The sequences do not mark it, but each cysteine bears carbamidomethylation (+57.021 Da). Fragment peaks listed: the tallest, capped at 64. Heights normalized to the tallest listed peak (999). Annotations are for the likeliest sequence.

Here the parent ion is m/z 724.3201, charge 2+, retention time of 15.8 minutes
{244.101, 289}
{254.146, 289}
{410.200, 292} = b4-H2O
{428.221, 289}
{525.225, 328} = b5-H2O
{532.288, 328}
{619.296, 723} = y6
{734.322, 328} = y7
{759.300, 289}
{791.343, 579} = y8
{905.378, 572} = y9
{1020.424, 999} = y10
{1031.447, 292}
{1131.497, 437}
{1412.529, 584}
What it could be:
1. EGLQDNGDGTENAK: high
Molecular formula: C56H90N18O27; Calculated mass: 1446.6223 Da; Share of listed intensity explained: 58%; Cleavages seen: 5 of 13; Observed mass: 1446.626 Da

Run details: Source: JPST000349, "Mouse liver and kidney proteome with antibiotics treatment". Sample species: Mus musculus. Experimental condition: material: kidney. Protease used: trypsin. Data were collected on TripleTOF 5600.